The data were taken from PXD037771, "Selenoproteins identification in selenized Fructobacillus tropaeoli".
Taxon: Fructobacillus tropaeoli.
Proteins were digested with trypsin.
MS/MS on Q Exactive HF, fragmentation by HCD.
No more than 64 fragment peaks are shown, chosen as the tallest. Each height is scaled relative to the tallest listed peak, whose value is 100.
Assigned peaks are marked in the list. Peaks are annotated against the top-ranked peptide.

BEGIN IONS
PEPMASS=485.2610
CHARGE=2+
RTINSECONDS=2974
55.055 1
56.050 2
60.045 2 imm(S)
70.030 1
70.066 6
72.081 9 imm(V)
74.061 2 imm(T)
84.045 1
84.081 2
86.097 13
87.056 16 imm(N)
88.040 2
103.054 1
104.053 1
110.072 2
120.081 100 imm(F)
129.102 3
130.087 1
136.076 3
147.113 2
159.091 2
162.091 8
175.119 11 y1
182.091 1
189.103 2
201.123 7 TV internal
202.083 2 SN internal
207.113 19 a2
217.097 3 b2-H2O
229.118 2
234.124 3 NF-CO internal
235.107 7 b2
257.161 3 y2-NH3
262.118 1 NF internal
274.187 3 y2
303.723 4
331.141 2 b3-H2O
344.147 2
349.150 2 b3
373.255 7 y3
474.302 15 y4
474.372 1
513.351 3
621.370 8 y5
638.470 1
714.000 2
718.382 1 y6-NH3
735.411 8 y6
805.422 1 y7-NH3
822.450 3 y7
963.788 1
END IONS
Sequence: FSNFTVVR, probability 0.99
Mods: none; Chemical formula: C45H68N12O12; Calculated mass: 968.5080 Da; Precursor mass error: -0.5 ppm; Backbone bonds with an ion: 7 of 7; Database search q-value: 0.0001; Neutral mass: 968.507 Da